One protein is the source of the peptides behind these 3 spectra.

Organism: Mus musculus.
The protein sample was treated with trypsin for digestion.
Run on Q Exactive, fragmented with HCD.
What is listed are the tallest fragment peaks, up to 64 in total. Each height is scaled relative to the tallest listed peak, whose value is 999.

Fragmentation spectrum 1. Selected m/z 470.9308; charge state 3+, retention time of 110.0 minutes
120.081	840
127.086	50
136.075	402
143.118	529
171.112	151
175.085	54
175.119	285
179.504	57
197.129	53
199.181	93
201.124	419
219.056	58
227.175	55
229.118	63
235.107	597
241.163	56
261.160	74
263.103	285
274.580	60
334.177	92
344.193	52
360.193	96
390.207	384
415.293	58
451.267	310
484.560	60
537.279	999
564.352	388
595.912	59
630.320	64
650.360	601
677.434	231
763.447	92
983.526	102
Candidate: AVGSIGYLLFTNR, 99%
Peak annotations: y4 537.279; immonium F 120.081; y5 650.360; a2 143.118; int SI 201.124; immonium Y 136.075; y3 390.207; y1 175.119; b2 171.112; y8 983.526; int LL-CO 199.181; int IGY 334.177; y6 763.447; int LF 261.160; b7-H2O 630.320; int LL 227.175

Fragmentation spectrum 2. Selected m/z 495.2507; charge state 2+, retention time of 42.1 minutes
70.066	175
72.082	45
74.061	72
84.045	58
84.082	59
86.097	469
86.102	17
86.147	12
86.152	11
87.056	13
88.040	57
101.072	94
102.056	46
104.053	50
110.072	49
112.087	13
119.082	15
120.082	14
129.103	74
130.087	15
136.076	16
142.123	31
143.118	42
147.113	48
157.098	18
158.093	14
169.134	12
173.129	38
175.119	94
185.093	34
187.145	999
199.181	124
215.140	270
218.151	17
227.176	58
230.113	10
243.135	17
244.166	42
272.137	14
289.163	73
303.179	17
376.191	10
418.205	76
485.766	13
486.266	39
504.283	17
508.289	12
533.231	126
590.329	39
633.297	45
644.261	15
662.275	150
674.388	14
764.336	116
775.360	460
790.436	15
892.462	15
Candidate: TILEDENR, 99%
Peak annotations: a2 187.145; immonium L/I 86.097; y6 775.360; b2 215.140; y5 662.275; y4 533.231; int IL-CO 199.181; y1 175.119; y3 418.205; y2 289.163; a1 74.061; immonium E-H2O 84.045; int IL 227.176; immonium D 88.040; immonium E 102.056; int LE 243.135; y5-H2O 644.261; y1-NH3 158.093; y2-NH3 272.137; immonium R-NH3 112.087; immonium N 87.056

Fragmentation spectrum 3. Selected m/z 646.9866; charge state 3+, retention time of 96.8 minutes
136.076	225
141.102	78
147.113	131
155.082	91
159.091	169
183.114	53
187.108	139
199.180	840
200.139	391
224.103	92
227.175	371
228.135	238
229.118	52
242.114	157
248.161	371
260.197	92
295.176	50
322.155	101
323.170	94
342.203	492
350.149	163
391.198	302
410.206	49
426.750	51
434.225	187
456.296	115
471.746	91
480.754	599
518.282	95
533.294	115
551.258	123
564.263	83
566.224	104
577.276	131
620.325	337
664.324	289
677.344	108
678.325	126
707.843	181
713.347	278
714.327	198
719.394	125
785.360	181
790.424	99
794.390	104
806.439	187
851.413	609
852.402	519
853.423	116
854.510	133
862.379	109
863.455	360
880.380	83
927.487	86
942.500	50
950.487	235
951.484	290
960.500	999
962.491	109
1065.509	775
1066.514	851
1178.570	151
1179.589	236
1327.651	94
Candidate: NIYWTDSVPGSVSVADTK, 99%
Peak annotations: y10 960.500; y10(2+) 480.754; a2 200.139; y2 248.161; y9 863.455; y6 620.325; b3 391.198; b2 228.135; immonium Y 136.076; y4 434.225; immonium W 159.091; int PGS 242.114; y1 147.113; b4 577.276; b5 678.325; y7 719.394; y5 533.294; b7-H2O 862.379; int YWTD 566.224; int PGS-H2O 224.103; y10-H2O(2+) 471.746; b7 880.380
Further peaks fit a co-eluting peptide: ILDVGFEEELK [z=2] - b2 227.175; y2 260.197; b3 342.203; y4 518.282; y6 794.390; y7 851.413; y8 950.487; y9 1065.509

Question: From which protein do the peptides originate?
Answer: Low-density lipoprotein receptor (Ldlr, P35951).

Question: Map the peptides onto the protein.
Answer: AVGSIGYLLFTNR (395-407), NIYWTDSVPGSVSVADTK (487-504), TILEDENR (597-604).

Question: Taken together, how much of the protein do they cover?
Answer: They cover 5% of the protein, 39 of its 862 residues.